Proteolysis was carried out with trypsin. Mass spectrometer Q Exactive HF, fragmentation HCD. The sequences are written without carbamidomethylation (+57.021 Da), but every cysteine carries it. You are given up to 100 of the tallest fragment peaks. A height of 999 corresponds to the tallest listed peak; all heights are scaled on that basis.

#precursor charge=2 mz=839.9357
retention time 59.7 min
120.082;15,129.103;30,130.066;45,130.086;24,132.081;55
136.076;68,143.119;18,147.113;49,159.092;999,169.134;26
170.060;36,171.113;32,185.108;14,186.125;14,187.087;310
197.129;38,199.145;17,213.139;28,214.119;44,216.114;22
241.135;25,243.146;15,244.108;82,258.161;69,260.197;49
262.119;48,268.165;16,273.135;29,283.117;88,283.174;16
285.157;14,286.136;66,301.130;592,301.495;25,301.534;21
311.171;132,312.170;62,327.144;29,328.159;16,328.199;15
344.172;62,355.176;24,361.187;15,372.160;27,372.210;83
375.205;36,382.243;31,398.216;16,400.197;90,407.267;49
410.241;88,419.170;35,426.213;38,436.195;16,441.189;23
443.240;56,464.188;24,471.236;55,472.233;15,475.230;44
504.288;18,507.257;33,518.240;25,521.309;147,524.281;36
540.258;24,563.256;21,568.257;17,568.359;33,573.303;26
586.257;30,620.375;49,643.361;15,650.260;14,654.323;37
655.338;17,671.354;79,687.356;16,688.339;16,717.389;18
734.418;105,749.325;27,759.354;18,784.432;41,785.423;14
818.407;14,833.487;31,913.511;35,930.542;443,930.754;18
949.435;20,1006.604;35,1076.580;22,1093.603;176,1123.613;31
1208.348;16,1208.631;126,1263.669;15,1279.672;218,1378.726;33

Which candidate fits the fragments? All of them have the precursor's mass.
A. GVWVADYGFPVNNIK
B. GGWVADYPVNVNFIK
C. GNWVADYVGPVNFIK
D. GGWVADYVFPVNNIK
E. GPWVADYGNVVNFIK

The answer is GGWVADYPVNVNFIK, option B. Count of matched b and y ions: 2 for A, 17 for B, 5 for C, 12 for D and 6 for E.

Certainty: 0.99
Assignments:
  120.08 imm(F)
  129.10 y1-H2O
  130.09 y1-NH3
  136.08 imm(Y)
  143.12 int VA-CO
  147.11 y1
  159.09 imm(W)
  169.13 int PV-CO
  171.11 int VA
  186.13 int VN-CO
  197.13 int PV
  214.12 int VN
  216.11 int GW-CO
  244.11 int GW
  260.20 y2
  262.12 int NF
  273.14 a3
  283.12 b3-H2O
  301.13 b3
  311.17 int PVN
  328.16 int NVN
  361.19 int VNF
  375.21 int NFI
  400.20 b4
  407.27 y3
  410.24 int PVNV
  443.24 a5
  471.24 b5
  475.23 int NVNF
  521.31 y4
  524.28 int PVNVN
  568.26 b6-H2O
  586.26 b6
  620.38 y5
  671.35 int PVNVNF
  717.39 y6-NH3
  734.42 y6
  749.33 b7
  833.49 y7
  913.51 y8-NH3
  930.54 y8
  1076.58 y9-NH3
  1093.60 y9
  1208.63 y10
  1279.67 y11
  1378.73 y12